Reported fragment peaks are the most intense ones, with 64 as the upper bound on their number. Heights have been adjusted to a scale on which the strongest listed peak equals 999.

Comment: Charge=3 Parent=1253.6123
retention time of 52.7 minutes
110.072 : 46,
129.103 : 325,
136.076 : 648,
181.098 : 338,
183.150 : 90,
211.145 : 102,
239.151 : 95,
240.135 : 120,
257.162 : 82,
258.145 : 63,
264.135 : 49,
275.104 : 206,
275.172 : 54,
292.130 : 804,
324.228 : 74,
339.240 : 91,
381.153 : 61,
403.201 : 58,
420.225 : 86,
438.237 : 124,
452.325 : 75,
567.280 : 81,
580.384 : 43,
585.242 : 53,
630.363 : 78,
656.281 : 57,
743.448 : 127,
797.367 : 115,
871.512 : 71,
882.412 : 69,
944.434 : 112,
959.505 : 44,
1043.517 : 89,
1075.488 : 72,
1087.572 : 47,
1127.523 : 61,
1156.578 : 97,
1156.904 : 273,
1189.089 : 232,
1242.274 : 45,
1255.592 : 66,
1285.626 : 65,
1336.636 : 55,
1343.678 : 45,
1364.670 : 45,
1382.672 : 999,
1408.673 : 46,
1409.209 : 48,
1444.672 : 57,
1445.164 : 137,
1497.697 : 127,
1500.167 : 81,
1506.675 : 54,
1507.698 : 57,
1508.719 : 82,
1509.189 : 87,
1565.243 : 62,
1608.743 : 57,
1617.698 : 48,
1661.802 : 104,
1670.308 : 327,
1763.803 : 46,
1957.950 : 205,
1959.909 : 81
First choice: YQKPIIQSEYGAETIAGFHQDPPLMFTEEYQK [probable, 90%]
Modifications: none
Calculated monoisotopic mass: 3757.7974 Da
Precursor mass error: +4.7 ppm
Intensity explained: 77%
Bond coverage: 15 of 31
Annotated peaks:
1382.672 y11
292.130 b2
136.076 imm. Y
1670.308 y29 2+
129.103 y1-H2O
1156.904 y30 3+ M+1
1189.089 b21 2+
275.104 b2-NH3
1445.164 y25 2+ M+1
743.448 b6
1497.697 y12
438.237 y3
797.367 y6
944.434 y7
1661.802 y29-NH3 2+
211.145 int PI
1156.578 y30 3+
339.240 int KPI
183.150 int PI-CO
420.225 b3
257.162 y2-H2O
1500.167 y26-NH3 2+
567.280 y4
630.363 b5
452.325 int KPII
324.228 int PII
1075.488 y8
871.512 b7
1285.626 y10
258.145 y2-NH3
1565.243 y27 2+
381.153 int HQD
403.201 b3-NH3
1444.672 y25 2+
1608.743 y13-NH3
1336.636 y23 2+
275.172 y2
264.135 a2
1087.572 b9
110.072 imm. H
1364.670 y11-H2O

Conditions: Sample source (organism): Homo sapiens. Digestion enzyme: trypsin. Precursors were fragmented using HCD.